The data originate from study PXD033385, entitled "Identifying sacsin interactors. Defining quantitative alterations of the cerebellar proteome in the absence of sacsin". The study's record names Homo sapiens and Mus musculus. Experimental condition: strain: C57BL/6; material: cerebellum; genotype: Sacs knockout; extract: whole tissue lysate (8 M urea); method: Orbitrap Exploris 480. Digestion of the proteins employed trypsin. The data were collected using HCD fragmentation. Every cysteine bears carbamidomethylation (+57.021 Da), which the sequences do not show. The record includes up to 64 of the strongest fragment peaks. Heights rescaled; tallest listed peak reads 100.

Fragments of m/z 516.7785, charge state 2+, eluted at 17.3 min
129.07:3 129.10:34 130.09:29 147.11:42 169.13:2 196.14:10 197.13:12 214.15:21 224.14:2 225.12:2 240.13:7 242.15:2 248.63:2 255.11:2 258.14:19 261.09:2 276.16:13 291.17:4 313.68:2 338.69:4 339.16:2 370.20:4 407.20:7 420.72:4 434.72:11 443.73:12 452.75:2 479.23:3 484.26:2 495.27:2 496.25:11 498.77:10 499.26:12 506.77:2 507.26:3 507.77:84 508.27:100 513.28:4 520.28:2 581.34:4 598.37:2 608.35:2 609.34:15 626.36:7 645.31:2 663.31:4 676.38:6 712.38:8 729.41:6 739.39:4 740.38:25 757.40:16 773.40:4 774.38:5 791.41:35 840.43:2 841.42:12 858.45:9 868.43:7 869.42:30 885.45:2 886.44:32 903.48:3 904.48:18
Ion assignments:
147.11	y1 +K
276.16	y2 +E
407.20	y3 +M
520.28	y4 +I
676.38	y5 +R
338.69	y5²⁺
791.41	y6 +D
452.75	y7²⁺ +I
242.15	b2 +QI
513.28	b4 +DR
626.36	b5 +I
313.68	b5²⁺
757.40	b6 +M
886.44	b7 +E
443.73	b7²⁺
129.10	y1-H2O
130.09	y1-NH3
258.14	y2-H2O
773.40	y6-H2O
774.38	y6-NH3
224.14	b2-H2O
225.12	b2-NH3
495.27	b4-H2O
496.25	b4-NH3
248.63	b4-NH3²⁺
608.35	b5-H2O
609.34	b5-NH3
739.39	b6-H2O
740.38	b6-NH3
370.20	b6-H2O²⁺
868.43	b7-H2O
869.42	b7-NH3
434.72	b7-H2O²⁺
214.15	a2
598.37	a5
729.41	a6
858.45	a7
507.77	parent-H2O²⁺
508.27	parent-NH3²⁺
261.09	int ME
Shortlist: {"QIDRIMEK": "99%"}
Theoretical neutral mass: 1031.5434 Da | Error: -0.9 ppm | Share of listed intensity explained: 83% | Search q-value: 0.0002 | Protein: Synaptosomal-associated protein 25 (SNAP25, P60880) | Residues: 177-184 | Protein's organism: Homo sapiens | Order not fixed by the main ion series: none